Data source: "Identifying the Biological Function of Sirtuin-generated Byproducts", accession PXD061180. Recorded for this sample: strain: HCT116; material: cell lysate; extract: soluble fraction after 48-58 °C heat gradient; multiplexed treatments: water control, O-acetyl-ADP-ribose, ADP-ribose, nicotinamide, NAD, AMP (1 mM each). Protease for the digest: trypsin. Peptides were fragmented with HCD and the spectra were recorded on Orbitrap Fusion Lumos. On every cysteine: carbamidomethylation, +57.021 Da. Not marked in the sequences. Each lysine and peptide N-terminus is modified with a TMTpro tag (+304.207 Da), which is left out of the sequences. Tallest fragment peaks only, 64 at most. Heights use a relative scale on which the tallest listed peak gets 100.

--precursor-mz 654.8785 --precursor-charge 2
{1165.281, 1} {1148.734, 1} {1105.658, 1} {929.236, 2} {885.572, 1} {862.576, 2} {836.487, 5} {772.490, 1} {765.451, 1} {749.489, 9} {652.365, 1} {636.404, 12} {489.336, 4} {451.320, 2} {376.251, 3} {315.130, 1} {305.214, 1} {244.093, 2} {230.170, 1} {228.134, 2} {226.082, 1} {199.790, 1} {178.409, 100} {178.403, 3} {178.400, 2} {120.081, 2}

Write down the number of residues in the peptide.
Number of residues: 9.

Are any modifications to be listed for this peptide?
None to report.

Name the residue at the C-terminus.
N, asparagine.

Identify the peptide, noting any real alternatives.
AIFILNEAN (99%)

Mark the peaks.
  376.251 b1 +A
  489.336 b2 +I
  636.404 b3 +F
  749.489 b4 +I
  862.576 b5 +L
  1105.658 b7 +NE
  315.130 y3-18
  120.081 Imm-F
  305.214 tag ion

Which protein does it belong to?
Inter-alpha-trypsin inhibitor heavy chain H2 (ITIH2, P19823), residues 395 to 403.

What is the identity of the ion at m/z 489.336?
m/z 489.336: b2, the first 2 residues (AI), charge 1+.

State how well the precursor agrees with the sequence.
Taking 654.8778 as the calculated m/z, the error equals +1.1 ppm.